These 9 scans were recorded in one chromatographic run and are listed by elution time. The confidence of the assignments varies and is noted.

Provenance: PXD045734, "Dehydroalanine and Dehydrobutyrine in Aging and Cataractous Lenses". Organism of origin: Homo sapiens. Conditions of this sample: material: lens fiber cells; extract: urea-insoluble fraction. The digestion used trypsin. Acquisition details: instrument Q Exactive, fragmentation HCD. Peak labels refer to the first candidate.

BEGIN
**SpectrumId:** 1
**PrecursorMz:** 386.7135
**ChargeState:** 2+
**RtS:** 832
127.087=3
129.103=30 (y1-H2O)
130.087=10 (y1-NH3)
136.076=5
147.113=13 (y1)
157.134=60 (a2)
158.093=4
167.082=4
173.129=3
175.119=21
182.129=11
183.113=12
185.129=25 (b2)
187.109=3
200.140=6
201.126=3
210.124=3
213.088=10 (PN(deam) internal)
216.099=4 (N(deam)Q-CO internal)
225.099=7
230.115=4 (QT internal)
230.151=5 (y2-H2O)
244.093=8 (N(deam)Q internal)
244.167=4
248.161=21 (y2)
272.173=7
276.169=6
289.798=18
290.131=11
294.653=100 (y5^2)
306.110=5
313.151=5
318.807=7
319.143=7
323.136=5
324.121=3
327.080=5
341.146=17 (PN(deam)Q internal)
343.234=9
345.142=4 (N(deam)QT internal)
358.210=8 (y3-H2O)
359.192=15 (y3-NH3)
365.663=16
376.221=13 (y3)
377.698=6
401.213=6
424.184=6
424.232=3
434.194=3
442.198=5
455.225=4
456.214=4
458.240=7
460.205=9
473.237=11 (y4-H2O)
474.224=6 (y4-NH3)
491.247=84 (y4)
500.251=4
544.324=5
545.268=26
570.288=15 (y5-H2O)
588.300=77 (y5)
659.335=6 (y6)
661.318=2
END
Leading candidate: LAPN(deam)QTK (prob. 0.99)
Backbone bonds with an ion: 6 of 6; Measured neutral mass: 771.412 Da; Residues the ladder does not order: none

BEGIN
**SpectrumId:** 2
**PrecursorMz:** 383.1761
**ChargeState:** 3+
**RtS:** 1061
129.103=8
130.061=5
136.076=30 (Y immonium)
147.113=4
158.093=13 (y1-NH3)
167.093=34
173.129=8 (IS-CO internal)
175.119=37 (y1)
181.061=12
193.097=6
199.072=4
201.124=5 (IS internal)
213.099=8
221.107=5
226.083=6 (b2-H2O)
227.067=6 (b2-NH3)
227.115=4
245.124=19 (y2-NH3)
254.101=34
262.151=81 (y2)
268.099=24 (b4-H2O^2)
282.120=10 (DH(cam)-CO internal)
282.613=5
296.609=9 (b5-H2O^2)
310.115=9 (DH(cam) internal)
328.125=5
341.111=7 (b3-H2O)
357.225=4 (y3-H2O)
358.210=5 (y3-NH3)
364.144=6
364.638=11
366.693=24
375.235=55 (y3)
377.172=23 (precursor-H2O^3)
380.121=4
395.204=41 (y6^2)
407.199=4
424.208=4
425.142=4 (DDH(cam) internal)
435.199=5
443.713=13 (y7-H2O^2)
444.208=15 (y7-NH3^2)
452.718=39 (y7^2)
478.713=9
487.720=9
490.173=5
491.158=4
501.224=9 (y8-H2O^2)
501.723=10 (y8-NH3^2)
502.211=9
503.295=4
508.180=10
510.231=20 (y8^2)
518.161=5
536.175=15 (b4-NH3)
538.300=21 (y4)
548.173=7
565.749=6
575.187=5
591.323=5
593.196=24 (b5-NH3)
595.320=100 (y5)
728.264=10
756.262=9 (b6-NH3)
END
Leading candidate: QDDH(cam)GYISR (prob. 0.70)
Measured neutral mass: 1146.506 Da

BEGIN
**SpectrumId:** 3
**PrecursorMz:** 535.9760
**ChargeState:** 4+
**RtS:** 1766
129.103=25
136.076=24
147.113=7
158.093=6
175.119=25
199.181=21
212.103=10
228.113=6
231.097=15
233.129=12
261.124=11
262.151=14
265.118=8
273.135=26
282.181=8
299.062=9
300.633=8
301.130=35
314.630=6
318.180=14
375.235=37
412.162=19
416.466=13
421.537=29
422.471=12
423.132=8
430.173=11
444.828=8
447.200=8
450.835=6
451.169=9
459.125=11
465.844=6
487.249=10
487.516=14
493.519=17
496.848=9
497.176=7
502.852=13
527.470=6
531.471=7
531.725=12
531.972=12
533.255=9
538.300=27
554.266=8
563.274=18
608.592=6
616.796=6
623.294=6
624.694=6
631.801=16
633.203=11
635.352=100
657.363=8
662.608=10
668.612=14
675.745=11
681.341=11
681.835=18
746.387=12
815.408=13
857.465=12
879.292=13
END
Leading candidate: unassigned
Measured neutral mass: 2139.875 Da

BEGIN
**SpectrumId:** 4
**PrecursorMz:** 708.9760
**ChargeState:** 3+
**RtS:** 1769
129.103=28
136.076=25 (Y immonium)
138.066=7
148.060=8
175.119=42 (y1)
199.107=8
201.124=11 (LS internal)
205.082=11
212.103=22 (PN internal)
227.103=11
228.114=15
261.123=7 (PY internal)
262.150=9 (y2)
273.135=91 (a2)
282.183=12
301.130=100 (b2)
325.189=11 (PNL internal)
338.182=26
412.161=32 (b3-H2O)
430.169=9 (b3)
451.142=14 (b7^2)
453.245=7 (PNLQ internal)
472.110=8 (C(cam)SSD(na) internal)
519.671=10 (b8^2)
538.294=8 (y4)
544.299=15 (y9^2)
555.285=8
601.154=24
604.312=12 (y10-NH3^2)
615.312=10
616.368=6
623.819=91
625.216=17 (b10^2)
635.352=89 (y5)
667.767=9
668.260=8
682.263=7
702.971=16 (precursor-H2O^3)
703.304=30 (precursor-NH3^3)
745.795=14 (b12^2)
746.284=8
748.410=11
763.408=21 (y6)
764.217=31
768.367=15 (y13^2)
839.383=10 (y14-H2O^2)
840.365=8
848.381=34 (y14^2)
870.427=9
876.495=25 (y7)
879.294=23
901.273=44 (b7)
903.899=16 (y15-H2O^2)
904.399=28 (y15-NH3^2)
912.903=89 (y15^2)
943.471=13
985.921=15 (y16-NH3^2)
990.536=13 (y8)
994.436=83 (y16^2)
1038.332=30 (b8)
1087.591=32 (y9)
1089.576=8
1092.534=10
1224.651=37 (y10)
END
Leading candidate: HYEC(cam)SSDHPNLQPYLSR, carrying a sodium ion in place of a proton (+21.982 Da) at an undetermined site (prob. 0.90)
Measured neutral mass: 2123.906 Da

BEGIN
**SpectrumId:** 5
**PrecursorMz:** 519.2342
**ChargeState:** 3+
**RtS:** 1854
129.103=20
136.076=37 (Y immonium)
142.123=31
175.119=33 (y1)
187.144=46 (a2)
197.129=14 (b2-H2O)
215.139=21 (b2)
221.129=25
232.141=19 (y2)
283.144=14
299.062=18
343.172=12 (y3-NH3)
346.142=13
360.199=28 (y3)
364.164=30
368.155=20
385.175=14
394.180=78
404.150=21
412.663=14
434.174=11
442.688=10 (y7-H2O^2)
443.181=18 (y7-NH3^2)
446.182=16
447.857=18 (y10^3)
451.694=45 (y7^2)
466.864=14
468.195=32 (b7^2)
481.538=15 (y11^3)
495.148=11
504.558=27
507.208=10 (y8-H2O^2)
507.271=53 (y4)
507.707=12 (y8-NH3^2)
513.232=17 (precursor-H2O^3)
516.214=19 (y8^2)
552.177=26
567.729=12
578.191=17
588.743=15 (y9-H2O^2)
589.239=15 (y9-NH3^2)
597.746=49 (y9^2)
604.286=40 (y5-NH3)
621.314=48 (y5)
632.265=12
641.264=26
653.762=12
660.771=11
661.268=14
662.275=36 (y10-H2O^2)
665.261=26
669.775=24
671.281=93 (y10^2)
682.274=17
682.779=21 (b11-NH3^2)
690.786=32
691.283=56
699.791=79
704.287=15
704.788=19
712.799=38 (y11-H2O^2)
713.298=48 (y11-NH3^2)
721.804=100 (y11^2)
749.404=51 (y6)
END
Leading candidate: ITFYEDKNFQGR with a calcium ion in place of two protons (+37.947 Da) (unlocalised) (prob. 0.90)
Measured neutral mass: 1554.681 Da

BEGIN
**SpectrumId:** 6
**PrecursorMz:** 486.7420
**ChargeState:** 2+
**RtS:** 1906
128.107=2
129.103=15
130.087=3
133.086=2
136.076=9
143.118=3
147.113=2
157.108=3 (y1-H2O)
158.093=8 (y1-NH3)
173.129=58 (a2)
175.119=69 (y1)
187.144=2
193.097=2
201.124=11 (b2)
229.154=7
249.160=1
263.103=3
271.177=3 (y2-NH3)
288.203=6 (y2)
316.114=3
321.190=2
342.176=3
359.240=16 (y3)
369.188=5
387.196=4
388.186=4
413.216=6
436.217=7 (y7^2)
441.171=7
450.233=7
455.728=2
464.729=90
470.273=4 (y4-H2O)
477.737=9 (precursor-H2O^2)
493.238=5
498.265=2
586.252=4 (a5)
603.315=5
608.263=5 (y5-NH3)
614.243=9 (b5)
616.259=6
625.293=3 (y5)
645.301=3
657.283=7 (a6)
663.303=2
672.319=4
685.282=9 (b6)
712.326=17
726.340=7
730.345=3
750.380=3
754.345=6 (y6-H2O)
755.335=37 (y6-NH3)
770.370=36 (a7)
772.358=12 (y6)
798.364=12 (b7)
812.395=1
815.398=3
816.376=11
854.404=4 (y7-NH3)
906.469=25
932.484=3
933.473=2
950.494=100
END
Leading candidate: TVFDEAIR + a sodium ion in place of a proton (+21.982 Da) (site open) (prob. 0.90)
Measured neutral mass: 971.469 Da

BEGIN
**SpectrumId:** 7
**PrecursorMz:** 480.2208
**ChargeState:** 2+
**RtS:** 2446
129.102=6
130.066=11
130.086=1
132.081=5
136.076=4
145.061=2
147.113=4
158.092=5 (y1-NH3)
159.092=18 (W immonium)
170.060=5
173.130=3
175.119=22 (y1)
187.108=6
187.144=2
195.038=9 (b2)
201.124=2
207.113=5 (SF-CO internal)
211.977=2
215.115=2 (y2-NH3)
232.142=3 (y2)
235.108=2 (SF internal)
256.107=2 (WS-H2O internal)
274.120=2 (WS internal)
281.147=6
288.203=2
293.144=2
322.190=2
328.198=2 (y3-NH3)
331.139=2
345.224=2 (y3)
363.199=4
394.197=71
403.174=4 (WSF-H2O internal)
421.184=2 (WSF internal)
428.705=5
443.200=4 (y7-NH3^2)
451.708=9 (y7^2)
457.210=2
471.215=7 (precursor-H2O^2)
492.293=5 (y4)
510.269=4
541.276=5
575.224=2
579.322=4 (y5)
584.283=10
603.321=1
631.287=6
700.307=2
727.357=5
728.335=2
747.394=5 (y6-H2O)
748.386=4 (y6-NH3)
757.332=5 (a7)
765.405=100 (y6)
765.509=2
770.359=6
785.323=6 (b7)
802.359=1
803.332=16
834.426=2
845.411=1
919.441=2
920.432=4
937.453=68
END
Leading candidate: GDWSFLGR, carrying a sodium ion in place of a proton (+21.982 Da) at an undetermined site (prob. 0.90)
Measured neutral mass: 958.427 Da

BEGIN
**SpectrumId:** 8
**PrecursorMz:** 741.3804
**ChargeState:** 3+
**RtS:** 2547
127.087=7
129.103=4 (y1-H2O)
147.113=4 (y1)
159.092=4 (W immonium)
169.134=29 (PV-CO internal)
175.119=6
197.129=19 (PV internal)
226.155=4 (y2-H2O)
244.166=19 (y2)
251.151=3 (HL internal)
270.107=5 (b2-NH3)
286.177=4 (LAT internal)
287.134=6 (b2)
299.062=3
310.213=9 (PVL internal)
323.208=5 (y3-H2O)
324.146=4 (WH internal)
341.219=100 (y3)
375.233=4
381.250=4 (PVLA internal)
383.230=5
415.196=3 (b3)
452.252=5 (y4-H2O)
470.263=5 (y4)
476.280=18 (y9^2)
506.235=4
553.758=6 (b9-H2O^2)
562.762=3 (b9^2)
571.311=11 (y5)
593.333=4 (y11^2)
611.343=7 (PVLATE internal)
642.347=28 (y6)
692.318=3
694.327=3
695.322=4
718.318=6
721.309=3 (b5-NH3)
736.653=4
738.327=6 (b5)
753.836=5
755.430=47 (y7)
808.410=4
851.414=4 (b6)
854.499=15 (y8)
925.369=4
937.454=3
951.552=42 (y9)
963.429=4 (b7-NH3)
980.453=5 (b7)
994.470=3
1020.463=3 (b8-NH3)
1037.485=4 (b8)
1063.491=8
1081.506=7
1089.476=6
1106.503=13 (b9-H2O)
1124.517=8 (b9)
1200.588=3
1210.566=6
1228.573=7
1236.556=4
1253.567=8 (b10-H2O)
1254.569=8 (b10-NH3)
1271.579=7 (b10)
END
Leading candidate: DK(carb)QWHLEGSFPVLATEPPK (prob. 0.85); alternatively (carb)-DKQWHLEGSFPVLATEPPK (prob. 0.05)
The peaks do not settle the modification site.
Backbone bonds with an ion: 16 of 18; Measured neutral mass: 2221.119 Da; Residues the ladder does not order: D1-K2, W4-H5

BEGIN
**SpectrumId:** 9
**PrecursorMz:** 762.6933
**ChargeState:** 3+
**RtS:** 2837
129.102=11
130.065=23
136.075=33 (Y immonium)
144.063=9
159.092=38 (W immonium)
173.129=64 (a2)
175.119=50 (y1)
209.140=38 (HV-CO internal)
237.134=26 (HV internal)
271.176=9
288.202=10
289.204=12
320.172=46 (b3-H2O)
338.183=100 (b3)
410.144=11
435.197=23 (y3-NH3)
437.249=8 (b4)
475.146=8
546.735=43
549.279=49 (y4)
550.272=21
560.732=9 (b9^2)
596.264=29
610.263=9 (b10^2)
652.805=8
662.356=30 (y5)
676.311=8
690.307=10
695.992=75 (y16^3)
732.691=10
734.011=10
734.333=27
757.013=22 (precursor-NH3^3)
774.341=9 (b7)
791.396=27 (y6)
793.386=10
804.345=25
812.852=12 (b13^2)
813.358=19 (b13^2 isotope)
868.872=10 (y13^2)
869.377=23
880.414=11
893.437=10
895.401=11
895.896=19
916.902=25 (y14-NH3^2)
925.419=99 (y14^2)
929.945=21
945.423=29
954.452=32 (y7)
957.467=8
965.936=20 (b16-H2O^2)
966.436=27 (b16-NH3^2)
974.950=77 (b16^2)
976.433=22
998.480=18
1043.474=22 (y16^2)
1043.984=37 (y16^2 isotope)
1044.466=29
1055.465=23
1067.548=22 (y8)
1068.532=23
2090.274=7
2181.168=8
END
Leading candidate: SLHVLEGC(cam)WVLYELPNYR with a calcium ion in place of two protons (+37.947 Da) (unlocalised) (prob. 0.90)
Measured neutral mass: 2285.058 Da